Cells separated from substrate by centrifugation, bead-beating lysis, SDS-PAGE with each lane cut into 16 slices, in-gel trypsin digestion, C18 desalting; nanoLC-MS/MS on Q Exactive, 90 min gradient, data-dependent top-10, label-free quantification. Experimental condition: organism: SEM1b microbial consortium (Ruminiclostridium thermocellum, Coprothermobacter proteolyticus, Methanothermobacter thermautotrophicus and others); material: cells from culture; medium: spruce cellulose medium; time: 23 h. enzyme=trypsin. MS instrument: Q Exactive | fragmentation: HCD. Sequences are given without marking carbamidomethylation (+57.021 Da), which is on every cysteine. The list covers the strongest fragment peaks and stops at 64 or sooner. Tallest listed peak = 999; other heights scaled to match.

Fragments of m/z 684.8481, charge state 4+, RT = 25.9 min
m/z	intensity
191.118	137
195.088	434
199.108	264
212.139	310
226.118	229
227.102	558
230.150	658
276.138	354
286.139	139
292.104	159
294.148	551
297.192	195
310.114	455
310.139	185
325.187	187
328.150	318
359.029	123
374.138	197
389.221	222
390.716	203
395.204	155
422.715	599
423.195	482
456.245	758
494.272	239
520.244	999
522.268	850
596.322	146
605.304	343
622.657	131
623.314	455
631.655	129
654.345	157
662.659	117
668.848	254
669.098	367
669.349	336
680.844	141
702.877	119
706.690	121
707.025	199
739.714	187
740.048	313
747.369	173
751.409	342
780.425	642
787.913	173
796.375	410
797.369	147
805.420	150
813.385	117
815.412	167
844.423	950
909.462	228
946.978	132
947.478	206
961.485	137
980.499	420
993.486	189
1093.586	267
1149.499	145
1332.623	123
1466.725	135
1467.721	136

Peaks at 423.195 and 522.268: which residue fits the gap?
Measured gap 99.073 versus residue mass 99.068: a match to valine (V).

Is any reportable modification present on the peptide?
Yes: oxidation on M24.

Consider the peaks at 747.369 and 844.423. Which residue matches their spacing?
Observed difference: 97.054. Matching residue: proline (P). Residue mass: 97.053.

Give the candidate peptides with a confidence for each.
#1 HGDLVTKPETLNVTSYHPGAVPEM(+15.99)K - high

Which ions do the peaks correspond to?
y2 294.148, y4 520.244, y7 747.369, y8 844.423, y8++ 422.715, y12 1332.623, y18++ 993.486, y18+++ 662.659, b2 195.088, b3 310.114, b4 423.195, b5 522.268, b6 623.314, b7 751.409, b11++ 596.322, b13++ 702.877, b17++ 946.978, b17+++ 631.655, b20+++ 706.690, b21+++ 739.714, y2-CH4SO 230.150, y2-H2O 276.138, y4-CH4SO 456.245, y8-CH4SO 780.425, y8-CH4SO++ 390.716, y18-CH4SO++ 961.485, b3-H2O 292.104, b6-H2O 605.304, b15-H2O++ 787.913, a4 395.204, a5 494.272, prec-CH4SO++++ 668.848, int. PE-CO 199.108, int. PGA 226.118, int. PE 227.102, int. GDL 286.139, int. PET-H2O 310.139, int. PGAV 325.187, int. PET 328.150, int. PEM(+15.99) 374.138, int. PETLNV 654.345, prec-CH4SO++++ isotope 669.098, prec-CH4SO++++ 2nd isotope 669.349, b20+++ isotope 707.025, b21+++ isotope 740.048, b17++ isotope 947.478

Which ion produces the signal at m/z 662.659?
The peak at m/z 662.659 is assigned to y18+++, which represents the last 18 residues (PETLNVTSYHPGAVPEMK), charge 3+.

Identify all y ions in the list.
y2, y4, y7, y8, y12 and y18.

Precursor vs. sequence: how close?
The mass error is +1.6 ppm, as the calculated m/z is 684.8470.

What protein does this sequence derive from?
5,10-methenyltetrahydromethanopterin hydrogenase (hmd, O27211, Methanothermobacter thermautotrophicus), residues 187 to 211.